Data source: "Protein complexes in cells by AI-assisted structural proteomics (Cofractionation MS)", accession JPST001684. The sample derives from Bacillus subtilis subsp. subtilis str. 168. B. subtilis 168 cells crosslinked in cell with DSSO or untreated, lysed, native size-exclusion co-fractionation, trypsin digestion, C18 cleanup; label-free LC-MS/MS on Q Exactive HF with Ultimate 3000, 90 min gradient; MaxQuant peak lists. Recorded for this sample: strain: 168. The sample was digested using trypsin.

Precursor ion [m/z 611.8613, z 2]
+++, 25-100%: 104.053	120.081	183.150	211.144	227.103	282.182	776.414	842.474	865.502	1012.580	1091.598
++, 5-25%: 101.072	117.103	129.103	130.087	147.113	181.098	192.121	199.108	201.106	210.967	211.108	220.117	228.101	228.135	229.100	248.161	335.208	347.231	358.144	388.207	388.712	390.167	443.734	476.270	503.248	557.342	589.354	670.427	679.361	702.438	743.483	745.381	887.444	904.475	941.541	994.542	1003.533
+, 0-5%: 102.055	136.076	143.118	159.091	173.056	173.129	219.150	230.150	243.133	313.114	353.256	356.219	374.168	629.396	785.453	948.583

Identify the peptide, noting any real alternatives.
PIAVGDLPVSVR
Estimated confidence: 99%
Other contenders: -

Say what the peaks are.
183.150: a2
211.144: b2
228.135: int. AVG
282.182: b3
557.342: y5
670.427: y6
785.453: y7
842.474: y8
941.541: y9
1012.580: y10

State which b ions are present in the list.
b2 and b3.